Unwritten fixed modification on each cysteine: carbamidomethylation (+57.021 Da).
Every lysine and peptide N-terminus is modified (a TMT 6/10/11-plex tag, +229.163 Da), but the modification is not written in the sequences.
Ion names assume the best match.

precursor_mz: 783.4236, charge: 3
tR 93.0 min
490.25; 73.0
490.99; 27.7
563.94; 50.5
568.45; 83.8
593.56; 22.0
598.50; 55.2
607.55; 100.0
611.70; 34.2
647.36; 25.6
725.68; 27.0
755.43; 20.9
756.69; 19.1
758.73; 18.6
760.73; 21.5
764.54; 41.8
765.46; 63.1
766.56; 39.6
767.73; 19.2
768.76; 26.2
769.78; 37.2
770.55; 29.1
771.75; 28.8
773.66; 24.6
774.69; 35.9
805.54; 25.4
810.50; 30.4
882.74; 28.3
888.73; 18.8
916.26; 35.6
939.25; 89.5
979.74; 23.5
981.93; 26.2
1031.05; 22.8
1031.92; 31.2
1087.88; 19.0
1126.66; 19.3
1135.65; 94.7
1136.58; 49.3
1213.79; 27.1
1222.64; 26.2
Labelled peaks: 647.36 y5 | 810.50 y6 +Y | 1135.65 y9 +PVE | 568.45 y9^2 | 1222.64 y10 +S | 611.70 y10^2 | 593.56 b3 +HIL | 979.74 b7 | 1126.66 b8 +F | 563.94 b8^2 | 1213.79 b9 +S | 607.55 b9^2 | 916.26 b14^2 | 981.93 b15^2 +M | 1031.05 b16^2 +V | 1087.88 b17^2 +L | 598.50 b9-18^2 | 1136.58 y9 isotope
Candidates:
1) HILSLADFSPVEYEMVLR | 0.99
Error: +1.7 ppm | Cleavages seen: 10 of 17 | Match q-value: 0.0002 | Neutral mass: 2347.249 Da | Residues whose order the peaks leave open: H1-L3, S4-D7, P10-E12

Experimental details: Derived from Synechococcus elongatus PCC 7942 = FACHB-805. Conditions of this sample: strain: PCC 7942; time: dawn; extract: soluble supernatant fraction. Digest: trypsin. Peptides were fragmented with CID and the spectra were recorded on Orbitrap Fusion Lumos. Fragment m/z values are accurate only to about 0.5.